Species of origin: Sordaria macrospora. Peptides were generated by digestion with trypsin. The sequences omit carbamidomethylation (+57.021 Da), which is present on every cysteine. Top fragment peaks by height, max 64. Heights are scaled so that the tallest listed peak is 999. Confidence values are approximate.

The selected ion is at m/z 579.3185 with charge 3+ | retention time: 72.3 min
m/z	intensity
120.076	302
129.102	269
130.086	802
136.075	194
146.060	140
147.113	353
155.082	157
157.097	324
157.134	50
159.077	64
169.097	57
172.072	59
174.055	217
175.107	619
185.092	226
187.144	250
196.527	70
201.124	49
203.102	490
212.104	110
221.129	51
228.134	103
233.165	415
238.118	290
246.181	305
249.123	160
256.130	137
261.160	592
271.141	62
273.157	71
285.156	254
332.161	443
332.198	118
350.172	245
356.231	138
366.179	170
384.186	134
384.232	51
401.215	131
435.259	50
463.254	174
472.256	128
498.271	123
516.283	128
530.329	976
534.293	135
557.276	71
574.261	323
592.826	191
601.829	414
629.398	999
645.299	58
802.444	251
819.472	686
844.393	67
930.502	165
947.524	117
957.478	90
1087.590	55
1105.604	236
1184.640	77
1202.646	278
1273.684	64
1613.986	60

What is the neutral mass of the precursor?
A neutral mass of 1734.934 Da follows from (m/z − 1.00728) × 3.

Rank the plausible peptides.
TTFLAPGTQW(kyn)VGNIVK
Certainty: 0.90

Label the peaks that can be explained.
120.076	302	unassigned
129.102	269	y1-H2O
130.086	802	y1-NH3
136.075	194	unassigned
146.060	140	unassigned
147.113	353	y1
155.082	157	int(PG)
157.097	324	int(VG)
157.134	50	unassigned
159.077	64	int(GT)
169.097	57	int(AP)
172.072	59	int(GN)
174.055	217	unassigned
175.107	619	a2
185.092	226	b2-H2O
187.144	250	unassigned
196.527	70	unassigned
201.124	49	unassigned
203.102	490	b2
212.104	110	unassigned
221.129	51	int(TF-CO)
228.134	103	int(NI)
233.165	415	int(FL-CO)
238.118	290	int(PGT-H2O)
246.181	305	y2
249.123	160	int(TF)
256.130	137	int(PGT)
261.160	592	int(FL)
271.141	62	int(VGN)
273.157	71	unassigned
285.156	254	int(GNI)
332.161	443	b3-H2O
332.198	118	int(FLA)
350.172	245	b3
356.231	138	unassigned
366.179	170	unassigned
384.186	134	int(PGTQ)
384.232	51	unassigned
401.215	131	unassigned
435.259	50	a4
463.254	174	b4
472.256	128	unassigned
498.271	123	unassigned
516.283	128	b5-H2O
530.329	976	y5
534.293	135	b5
557.276	71	unassigned
574.261	323	int(PGTQW(kyn))
592.826	191	y11-H2O++
601.829	414	y11++
629.398	999	y6
645.299	58	unassigned
802.444	251	y7-NH3
819.472	686	y7
844.393	67	unassigned
930.502	165	y8-NH3
947.524	117	y8
957.478	90	unassigned
1087.590	55	y10-H2O
1105.604	236	y10
1184.640	77	y11-H2O
1202.646	278	y11
1273.684	64	y12
1613.986	60	unassigned

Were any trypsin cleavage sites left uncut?
Count: 0.

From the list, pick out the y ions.
y1, y2, y5, y6, y7, y8, y10, y11 and y12.

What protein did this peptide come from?
Glutamate pyruvate transaminase (SMACR_06144, A0A8S8ZJI5), residues 461 to 476.